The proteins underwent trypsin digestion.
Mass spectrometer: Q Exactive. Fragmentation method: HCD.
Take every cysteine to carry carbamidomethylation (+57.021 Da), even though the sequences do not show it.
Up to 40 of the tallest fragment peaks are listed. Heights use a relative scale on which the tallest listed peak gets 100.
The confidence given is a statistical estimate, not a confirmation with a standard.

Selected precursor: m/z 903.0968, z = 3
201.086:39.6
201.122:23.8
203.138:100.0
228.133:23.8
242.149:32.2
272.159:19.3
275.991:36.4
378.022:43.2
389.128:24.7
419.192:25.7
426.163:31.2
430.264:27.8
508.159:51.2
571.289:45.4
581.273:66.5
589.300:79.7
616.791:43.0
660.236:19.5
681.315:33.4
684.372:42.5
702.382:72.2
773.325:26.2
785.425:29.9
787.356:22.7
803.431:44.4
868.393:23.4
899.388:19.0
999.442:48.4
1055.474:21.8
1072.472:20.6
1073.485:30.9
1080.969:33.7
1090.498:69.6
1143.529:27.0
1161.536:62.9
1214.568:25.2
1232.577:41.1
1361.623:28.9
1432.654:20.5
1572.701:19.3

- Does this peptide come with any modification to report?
  Yes, list oxidation on M4.

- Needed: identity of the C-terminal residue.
  Alanine, i.e. A.

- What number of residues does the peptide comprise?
  27 residues long.

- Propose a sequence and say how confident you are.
  TVAM[Oxidation]GLLTGDDAAEAGTYFDYVVGALA (confidence 0.99)

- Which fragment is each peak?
  201.086 (int. AE); 201.122 (b2); 203.138 (y2); 228.133 (int. VGA); 242.149 (int. GAL); 272.159 (b3); 389.128 (int. TGDD); 419.192 (b4); 426.163 (int. YFD); 430.264 (y5); 571.289 (b6-H2O); 589.300 (b6); 684.372 (b7-H2O); 702.382 (b7); 785.425 (b8-H2O); 803.431 (b8); 1090.498 (b11); 1143.529 (b12-H2O); 1161.536 (b12); 1214.568 (b13-H2O); 1232.577 (b13); 1361.623 (b14); 1432.654 (b15); 1572.701 (b17-H2O)

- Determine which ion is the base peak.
  Assignment for m/z 203.138: y2, i.e. the last 2 residues (LA), charge 1+.

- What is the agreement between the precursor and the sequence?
  The calculated m/z equals 903.0984; accordingly, the error equals -1.8 ppm.

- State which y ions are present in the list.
  y2 and y5.

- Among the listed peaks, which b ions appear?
  b2, b3, b4, b6, b7, b8, b11, b12, b13, b14 and b15.